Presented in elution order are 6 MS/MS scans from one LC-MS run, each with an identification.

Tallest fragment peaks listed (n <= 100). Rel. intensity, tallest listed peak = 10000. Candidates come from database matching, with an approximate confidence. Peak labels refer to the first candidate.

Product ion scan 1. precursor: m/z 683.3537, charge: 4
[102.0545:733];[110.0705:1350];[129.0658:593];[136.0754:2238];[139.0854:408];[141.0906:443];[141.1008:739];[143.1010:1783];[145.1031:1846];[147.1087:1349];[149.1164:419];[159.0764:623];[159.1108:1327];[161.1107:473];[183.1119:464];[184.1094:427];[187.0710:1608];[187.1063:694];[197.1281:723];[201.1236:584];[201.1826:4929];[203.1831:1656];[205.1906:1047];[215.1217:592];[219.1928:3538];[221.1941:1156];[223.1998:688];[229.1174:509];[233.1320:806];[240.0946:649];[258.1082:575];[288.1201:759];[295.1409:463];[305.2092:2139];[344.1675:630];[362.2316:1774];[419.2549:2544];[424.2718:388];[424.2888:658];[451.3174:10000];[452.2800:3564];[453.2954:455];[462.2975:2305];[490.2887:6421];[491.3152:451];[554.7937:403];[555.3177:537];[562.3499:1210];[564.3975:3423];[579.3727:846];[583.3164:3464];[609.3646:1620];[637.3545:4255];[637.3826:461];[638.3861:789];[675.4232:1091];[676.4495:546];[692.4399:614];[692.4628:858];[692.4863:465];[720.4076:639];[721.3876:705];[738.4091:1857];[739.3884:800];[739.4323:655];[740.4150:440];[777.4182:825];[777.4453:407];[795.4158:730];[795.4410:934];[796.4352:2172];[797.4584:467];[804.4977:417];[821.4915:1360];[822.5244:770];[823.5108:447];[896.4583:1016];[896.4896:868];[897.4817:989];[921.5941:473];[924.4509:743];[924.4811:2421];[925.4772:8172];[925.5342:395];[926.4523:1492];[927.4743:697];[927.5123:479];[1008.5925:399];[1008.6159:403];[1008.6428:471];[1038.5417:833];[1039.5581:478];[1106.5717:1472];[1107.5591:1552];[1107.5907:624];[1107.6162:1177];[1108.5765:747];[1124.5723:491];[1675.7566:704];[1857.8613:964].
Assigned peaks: 451.3174 (y1); 579.3727 (y2); 692.4628 (y3); 452.2800 (b1); 583.3164 (b2); 1675.7566 (b12); 562.3499 (y2-NH3); 675.4232 (y3-NH3); 925.5342 (y5-NH3); 1857.8613 (b14-H2O); 424.2888 (a1); 555.3177 (a2); 102.0545 (imm(E)); 110.0705 (imm(H)); 136.0754 (imm(Y)); 305.2092 (intact tag)
Best candidate: [iTRAQ8plex]-FMPSQADEEAHQLSYLQK[iTRAQ8plex]
Certainty: 90%
Observed mass: 2729.386 Da

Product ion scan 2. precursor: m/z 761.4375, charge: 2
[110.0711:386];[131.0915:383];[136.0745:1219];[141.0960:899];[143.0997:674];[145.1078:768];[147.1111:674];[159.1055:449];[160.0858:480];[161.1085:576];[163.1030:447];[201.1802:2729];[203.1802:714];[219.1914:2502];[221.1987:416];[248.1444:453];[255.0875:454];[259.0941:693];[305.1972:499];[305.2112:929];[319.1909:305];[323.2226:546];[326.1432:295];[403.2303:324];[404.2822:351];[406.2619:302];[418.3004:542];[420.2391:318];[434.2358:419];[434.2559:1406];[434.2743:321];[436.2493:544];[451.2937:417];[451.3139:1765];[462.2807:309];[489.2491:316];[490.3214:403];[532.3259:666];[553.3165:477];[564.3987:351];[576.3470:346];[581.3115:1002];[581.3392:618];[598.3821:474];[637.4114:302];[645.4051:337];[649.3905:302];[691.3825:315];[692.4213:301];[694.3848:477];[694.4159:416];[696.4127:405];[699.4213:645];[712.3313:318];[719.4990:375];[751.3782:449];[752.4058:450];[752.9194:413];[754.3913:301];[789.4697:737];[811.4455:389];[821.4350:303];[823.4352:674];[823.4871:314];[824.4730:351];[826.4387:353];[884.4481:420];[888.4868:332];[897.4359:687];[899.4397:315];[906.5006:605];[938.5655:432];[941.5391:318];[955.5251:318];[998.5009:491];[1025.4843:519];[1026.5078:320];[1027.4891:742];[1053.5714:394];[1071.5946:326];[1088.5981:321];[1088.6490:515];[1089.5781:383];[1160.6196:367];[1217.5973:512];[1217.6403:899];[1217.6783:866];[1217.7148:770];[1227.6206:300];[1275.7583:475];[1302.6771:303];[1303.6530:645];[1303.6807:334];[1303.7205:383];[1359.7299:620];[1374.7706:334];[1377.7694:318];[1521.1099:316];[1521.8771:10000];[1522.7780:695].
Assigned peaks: 451.3139 (y1); 598.3821 (y2); 699.4213 (y3); 941.5391 (y5); 1088.6490 (y6); 434.2559 (b1); 581.3115 (b2); 694.4159 (b3); 823.4352 (b4); 811.4455 (y4-NH3); 462.2807 (y5-H2O(2+)); 1071.5946 (y6-NH3); 906.5006 (b5-H2O); 1053.5714 (b6-H2O); 406.2619 (a1); 553.3165 (a2); 752.9194 (precursor-NH3(2+)); 305.2112 (intact tag)
Best candidate: [iTRAQ8plex]-EFLETFK[iTRAQ8plex]
Certainty: 90%
Observed mass: 1520.860 Da

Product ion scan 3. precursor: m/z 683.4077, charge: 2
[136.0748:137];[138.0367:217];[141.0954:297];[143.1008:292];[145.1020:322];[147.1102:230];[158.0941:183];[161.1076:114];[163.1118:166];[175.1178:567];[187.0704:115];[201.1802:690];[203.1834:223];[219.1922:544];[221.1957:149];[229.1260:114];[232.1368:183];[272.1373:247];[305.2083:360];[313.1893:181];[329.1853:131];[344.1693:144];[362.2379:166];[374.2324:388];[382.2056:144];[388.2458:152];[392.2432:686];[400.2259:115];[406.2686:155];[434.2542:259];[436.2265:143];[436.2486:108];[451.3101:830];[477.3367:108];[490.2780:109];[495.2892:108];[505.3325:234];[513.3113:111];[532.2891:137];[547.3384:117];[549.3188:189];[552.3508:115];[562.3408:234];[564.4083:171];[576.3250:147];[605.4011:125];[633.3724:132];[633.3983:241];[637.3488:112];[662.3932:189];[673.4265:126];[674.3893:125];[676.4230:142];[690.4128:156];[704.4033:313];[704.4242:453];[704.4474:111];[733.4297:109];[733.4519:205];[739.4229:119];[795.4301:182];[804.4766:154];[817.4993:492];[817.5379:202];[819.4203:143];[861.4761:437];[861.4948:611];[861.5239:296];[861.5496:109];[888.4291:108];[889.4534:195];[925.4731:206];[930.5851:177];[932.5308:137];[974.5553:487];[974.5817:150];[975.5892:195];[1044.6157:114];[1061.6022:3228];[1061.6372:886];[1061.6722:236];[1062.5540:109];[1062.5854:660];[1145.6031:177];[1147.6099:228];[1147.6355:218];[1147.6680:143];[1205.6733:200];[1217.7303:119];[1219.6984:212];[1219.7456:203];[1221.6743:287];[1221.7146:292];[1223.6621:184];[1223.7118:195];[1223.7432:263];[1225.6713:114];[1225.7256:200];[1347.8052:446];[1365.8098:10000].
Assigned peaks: 175.1178 (y1); 436.2265 (y3); 549.3188 (y4); 662.3932 (y5); 733.4297 (y6); 804.4766 (y7); 861.4948 (y8); 974.5817 (y9); 392.2432 (b1); 505.3325 (b2); 562.3408 (b3); 633.3983 (b4); 704.4242 (b5); 817.4993 (b6); 930.5851 (b7); 158.0941 (y1-NH3); 272.1373 (y2-NH3); 532.2891 (y4-NH3); 477.3367 (a2); 676.4230 (a5); 1365.8098 (precursor)
Best candidate: [iTRAQ8plex]-SLGAAIIFNR
Certainty: 90%
Observed mass: 1364.801 Da

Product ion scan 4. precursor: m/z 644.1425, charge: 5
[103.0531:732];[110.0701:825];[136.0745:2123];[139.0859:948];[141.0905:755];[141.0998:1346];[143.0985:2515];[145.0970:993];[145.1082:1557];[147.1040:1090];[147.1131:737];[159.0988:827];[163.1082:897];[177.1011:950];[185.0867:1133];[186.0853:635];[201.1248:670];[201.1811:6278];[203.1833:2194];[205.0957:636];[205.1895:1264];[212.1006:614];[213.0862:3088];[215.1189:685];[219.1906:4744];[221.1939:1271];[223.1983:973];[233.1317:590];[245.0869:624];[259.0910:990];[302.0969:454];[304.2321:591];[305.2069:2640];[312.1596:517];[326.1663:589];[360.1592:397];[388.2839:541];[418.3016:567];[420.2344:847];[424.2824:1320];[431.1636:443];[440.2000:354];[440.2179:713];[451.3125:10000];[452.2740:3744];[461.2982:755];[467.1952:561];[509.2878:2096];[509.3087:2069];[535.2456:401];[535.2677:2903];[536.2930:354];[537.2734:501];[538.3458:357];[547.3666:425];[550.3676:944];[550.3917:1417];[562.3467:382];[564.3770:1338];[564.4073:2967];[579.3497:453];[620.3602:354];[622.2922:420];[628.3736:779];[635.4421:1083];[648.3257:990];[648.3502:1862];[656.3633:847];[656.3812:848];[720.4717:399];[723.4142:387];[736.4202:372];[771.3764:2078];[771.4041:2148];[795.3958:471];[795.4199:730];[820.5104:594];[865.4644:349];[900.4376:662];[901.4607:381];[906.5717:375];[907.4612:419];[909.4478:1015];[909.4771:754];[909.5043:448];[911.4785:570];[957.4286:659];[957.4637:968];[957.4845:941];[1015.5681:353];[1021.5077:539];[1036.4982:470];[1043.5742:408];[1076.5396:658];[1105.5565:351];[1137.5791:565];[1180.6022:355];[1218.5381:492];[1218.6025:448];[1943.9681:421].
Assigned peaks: 451.3125 (y1); 564.4073 (y2); 635.4421 (y3); 820.5104 (y5); 452.2740 (b1); 509.3087 (b2); 656.3633 (b3); 771.4041 (b4); 900.4376 (b5); 957.4637 (b6); 907.4612 (b10(2+)); 1036.4982 (b12(2+)); 547.3666 (y2-NH3); 1076.5396 (b13-NH3(2+)); 424.2824 (a1); 628.3736 (a3); 302.0969 (int. DEG); 326.1663 (int. PDL); 136.0745 (imm(Y))
Best candidate: [iTRAQ8plex]-FGFDEGFNYK[iTRAQ8plex]EEPDLNAALK[iTRAQ8plex]
Certainty: 99%
Observed mass: 3215.676 Da

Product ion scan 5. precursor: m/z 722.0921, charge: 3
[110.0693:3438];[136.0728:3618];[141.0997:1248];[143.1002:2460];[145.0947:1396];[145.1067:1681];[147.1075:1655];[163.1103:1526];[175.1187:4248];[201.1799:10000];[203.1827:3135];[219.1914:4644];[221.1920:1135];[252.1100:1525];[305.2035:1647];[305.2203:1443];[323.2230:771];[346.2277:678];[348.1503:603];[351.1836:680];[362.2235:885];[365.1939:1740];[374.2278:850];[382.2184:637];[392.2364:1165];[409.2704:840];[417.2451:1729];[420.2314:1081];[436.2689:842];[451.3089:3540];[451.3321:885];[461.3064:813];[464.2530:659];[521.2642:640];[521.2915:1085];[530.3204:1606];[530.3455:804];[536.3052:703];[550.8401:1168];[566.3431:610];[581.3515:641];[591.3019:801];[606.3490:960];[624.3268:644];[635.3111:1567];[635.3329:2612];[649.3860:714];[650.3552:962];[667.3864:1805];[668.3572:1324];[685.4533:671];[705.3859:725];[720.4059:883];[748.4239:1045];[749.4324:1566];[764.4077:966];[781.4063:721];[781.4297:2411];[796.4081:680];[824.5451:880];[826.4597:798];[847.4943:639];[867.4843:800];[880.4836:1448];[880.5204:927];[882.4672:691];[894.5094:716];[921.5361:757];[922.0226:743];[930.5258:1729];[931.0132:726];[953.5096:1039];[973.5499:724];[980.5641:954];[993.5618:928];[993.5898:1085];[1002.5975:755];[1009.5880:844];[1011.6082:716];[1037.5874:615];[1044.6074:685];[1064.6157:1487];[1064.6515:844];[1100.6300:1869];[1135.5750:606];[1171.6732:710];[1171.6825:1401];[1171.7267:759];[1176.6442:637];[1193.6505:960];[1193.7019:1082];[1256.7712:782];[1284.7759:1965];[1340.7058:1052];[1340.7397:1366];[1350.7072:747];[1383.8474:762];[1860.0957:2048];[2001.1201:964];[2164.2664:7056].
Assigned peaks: 175.1187 (y1); 417.2451 (y3); 530.3204 (y4); 667.3864 (y5); 781.4297 (y6); 880.4836 (y7); 993.5898 (y8); 1064.6157 (y9); 1193.6505 (y10); 1340.7397 (y11); 824.5451 (b2); 550.8401 (b4(2+)); 1171.6825 (b5); 1284.7759 (b6); 1383.8474 (b7); 649.3860 (y5-H2O); 650.3552 (y5-NH3); 764.4077 (y6-NH3); 382.2184 (y6-H2O(2+)); 1176.6442 (y10-NH3); 2164.2664 (precursor); 365.1939 (int. NHL); 110.0693 (imm(H))
Best candidate: [iTRAQ8plex]-SK[iTRAQ8plex]FEALVNHLIER
Certainty: 99%
Observed mass: 2163.254 Da

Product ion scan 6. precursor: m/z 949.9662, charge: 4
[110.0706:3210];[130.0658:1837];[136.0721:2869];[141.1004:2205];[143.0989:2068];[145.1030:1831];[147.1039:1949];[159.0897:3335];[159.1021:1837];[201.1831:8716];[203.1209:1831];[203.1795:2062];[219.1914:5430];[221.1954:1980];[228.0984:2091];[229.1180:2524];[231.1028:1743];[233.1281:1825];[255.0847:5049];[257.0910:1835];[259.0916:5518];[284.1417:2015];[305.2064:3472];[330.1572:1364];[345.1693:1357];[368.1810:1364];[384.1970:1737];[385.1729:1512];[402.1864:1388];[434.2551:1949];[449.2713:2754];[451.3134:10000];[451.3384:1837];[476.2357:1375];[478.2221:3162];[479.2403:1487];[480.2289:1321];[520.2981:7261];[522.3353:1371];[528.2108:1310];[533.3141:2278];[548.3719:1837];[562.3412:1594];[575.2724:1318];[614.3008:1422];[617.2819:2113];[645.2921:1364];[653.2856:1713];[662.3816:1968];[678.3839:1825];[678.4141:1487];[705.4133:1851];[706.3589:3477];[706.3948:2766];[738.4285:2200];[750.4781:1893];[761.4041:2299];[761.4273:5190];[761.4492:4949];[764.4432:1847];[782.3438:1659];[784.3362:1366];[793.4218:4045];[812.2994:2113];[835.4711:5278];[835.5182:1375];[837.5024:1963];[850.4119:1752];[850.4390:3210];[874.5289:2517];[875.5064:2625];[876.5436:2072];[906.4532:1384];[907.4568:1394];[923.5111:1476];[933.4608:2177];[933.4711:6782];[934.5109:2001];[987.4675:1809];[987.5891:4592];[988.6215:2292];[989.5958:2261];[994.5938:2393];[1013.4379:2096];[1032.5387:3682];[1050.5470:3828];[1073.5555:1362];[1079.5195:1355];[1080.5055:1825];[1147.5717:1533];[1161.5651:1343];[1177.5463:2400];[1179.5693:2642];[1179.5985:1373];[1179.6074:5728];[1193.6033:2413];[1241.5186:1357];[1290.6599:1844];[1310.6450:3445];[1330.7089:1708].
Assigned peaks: 451.3134 (y1); 738.4285 (y4); 835.4711 (y5); 1330.7089 (y9); 1079.5195 (y16(2+)); 449.2713 (b2); 520.2981 (b3); 706.3948 (b4); 793.4218 (b5); 850.4390 (b6); 1050.5470 (b8); 1179.5985 (b9); 1310.6450 (b10); 562.3412 (y2-H2O); 933.4711 (b7-H2O); 1032.5387 (b8-H2O); 1161.5651 (b9-H2O); 678.3839 (a4); 385.1729 (int. PSAE); 110.0706 (imm(H)); 159.0897 (imm(W))
Best candidate: [iTRAQ8plex]-GSAWSGTVEMVETEGEEHVFHLMNPSAEK[iTRAQ8plex]
Certainty: 90%
From protein: Alpha/beta hydrolase fold-3 domain-containing protein (Ahy_B10g103517, A0A444X3U8) | Taxon: Arachis hypogaea | Observed mass: 3795.836 Da

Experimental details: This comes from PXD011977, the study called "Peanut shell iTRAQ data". Sample origin: Arachis hypogaea. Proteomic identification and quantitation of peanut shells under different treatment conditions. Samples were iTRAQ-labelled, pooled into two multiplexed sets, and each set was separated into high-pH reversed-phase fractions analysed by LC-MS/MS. Sample details: run type: fraction series; material: shell; extract: high-pH reversed-phase peptide fraction; itraq channels: mixed treatment conditions. Peptides were generated by digestion with trypsin. Data were collected on TripleTOF 5600.